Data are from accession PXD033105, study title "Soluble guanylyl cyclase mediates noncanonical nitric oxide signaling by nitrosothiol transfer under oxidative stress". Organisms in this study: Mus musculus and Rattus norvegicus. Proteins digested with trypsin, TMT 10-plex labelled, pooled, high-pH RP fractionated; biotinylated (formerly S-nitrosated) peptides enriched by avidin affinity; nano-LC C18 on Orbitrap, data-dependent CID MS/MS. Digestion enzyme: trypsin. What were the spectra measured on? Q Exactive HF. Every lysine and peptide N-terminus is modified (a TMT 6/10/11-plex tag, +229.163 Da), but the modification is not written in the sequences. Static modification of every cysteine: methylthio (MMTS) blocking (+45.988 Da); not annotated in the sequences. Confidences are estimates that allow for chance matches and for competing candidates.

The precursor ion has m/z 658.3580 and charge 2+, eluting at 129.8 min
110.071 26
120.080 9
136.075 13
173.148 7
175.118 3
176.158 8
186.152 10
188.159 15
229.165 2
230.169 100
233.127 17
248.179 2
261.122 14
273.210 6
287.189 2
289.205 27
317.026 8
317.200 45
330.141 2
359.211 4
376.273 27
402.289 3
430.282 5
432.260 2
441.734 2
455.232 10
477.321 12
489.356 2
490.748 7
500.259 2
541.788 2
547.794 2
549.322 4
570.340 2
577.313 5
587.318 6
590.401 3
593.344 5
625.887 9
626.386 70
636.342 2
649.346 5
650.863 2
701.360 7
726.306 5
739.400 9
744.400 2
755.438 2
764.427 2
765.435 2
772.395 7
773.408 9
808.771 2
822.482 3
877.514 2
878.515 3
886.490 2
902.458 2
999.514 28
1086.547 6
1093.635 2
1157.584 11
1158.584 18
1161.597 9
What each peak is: 376.27 [y1 +K]; 477.32 [y2 +T]; 590.40 [y3 +I]; 739.40 [y4 +C]; 902.46 [y5 +Y]; 999.51 [y6 +P]; 500.26 [y6(2+)]; 317.20 [b1 +S]; 577.31 [b3 +PY]; 726.31 [b4 +C]; 289.21 [a1]; 549.32 [a3]; 649.35 [precursor-H2O(2+)]; 136.08 [imm. Y]; 230.17 [whole tag]
Suggested sequence: SPYCITK
How sure: 0.99
Chemical formula: C53[13C]8H100N10[15N]2O15S2; Calculated monoisotopic mass: 1314.7082 Da; Neutral mass: 1314.701 Da